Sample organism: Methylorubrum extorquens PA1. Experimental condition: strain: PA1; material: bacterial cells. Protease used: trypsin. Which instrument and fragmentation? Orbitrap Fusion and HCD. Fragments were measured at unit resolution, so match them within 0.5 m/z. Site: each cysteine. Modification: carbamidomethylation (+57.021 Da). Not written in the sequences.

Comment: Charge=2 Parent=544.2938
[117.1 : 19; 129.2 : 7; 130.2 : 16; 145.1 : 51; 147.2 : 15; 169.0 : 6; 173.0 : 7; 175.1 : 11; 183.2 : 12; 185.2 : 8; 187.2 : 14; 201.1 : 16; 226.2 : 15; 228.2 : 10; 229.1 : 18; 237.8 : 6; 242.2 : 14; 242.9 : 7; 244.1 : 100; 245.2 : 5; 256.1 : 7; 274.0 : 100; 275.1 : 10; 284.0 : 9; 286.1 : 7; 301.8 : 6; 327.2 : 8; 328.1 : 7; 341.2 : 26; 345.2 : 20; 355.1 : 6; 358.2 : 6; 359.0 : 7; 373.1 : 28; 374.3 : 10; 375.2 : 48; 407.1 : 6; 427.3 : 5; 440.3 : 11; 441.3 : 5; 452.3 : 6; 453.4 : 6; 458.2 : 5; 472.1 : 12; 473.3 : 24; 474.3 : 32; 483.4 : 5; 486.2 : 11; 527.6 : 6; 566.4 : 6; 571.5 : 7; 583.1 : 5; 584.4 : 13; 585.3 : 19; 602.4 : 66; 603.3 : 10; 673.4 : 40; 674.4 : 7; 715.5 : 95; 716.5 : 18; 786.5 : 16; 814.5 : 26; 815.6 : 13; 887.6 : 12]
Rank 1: SGEVIQVMPK (confidence 99%)
Mods: none; Chemical formula: C47H82N12O15S; Calculated monoisotopic mass: 1086.5743 Da; Cleavages seen: 8 of 9; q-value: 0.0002; Species: Methylorubrum extorquens; Measured neutral mass: 1086.573 Da
Interpreted peaks:
  117.1 a2+
  129.2 y1-H2O+
  145.1 b2+
  147.2 y1+
  226.2 y2-H2O+
  244.1 y2+
  256.1 b3-H2O+
  274.0 b3+
  301.8 y5++
  345.2 a4+
  355.1 b4-H2O+
  373.1 b4+
  375.2 y3+
  474.3 y4+
  486.2 b5+
  585.3 y5-NH3+
  602.4 y5+
  603.3 y5+ iso1
  715.5 y6+
  716.5 y6+ iso1
  814.5 y7+
  815.6 y7+ iso1